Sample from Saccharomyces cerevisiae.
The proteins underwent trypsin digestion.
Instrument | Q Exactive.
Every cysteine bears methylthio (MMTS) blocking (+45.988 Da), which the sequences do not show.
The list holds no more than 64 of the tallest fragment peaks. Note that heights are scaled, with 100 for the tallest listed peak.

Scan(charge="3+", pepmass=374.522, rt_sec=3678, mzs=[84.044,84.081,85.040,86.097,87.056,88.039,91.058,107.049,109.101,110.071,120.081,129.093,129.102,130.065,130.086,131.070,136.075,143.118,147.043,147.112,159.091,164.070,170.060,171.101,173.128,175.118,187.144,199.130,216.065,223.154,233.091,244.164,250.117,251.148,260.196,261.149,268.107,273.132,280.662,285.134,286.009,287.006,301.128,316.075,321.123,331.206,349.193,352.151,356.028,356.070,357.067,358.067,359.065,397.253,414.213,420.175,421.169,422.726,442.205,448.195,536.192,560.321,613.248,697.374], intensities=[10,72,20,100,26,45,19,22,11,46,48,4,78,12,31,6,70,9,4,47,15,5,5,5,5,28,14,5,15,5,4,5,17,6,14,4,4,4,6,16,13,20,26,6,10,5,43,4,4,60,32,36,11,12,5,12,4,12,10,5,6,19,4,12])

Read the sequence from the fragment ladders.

Precursor m/z 374.522, charge 3+, neutral mass 1120.544 Da.

Reading the y ions from the C-terminus, with water plus a proton (19.018) as the start:
y1 147.112: +128.094 = K
y2 260.196: +113.084 = L/I
y3 397.253: +137.057 = H
y4 560.321: +163.068 = Y
y5 697.374: +137.053 = H
Delta mass, final y ion to intact peptide (MH+): 424.18 = a gap of unknown composition

These singly charged ions give only part of the sequence: [424.18 Da]HYHLK. Each L may be isoleucine.

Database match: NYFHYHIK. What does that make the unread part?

Gap 424.18 -> NYF (424.175)
Its calculated mass is 1120.545 Da, and the precursor gives 1120.544.

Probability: 99%
Assigned peaks:
86.10	imm L/I
129.10	y(1)-H2O
84.08	imm K-NH3
136.08	imm Y
120.08	imm F
147.11	y(1)
110.07	imm H
349.19	y(5) 2+
130.09	y(1)-NH3
301.13	internal-HY
87.06	a(1)
560.32	y(4)
250.12	a(2)
285.13	internal-FH
260.20	y(2)
422.73	y(6) 2+
697.37	y(5)
397.25	y(3)
251.15	internal-HI
280.66	y(4) 2+
223.15	internal-HI-CO
414.21	y(6)-NH3 2+
199.13	y(3) 2+
448.20	internal-YFH
273.13	internal-HY-CO